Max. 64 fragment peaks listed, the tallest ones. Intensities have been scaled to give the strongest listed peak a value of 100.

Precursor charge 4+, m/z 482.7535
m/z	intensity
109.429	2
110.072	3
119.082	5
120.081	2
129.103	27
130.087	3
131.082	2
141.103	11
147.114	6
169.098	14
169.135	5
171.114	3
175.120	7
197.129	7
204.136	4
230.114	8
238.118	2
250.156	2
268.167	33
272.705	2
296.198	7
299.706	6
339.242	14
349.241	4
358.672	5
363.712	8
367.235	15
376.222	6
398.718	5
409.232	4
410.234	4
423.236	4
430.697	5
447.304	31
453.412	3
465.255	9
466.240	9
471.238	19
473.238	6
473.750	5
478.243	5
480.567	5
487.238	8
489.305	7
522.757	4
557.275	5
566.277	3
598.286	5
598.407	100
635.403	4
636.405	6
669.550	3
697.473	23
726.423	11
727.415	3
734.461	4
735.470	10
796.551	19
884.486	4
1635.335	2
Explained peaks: y1 (147.114), y2 (204.136), y4 (376.222), y5 (489.305), y8 (726.423), y8^2 (363.712), y10 (884.486), b6^2 (358.672), b8^2 (430.697), b9^2 (487.238), b10^2 (522.757), b11^2 (566.277), b15^3 (480.567), y1-H2O (129.103), y1-NH3 (130.087), b11-H2O^2 (557.275), prec-H2O^4 (478.243)
Interpretation: SKNRDDGSLASAGT(-h2o)PLATGK
Reliability: more likely than not
Observed mass: 1926.985 Da

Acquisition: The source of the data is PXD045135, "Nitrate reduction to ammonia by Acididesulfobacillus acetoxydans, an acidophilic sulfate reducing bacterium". Source organism: Acididesulfobacillus acetoxydans. Sample details: strain: DSM 29876; material: cells; medium: anoxic basal medium with glycerol and yeast extract; time: mid-exponential phase; treatment: sulfate as electron acceptor (20 mM sulfate). The digesting enzyme was trypsin. The measurements used Orbitrap Exploris 480 as the mass spectrometer and HCD for fragmentation.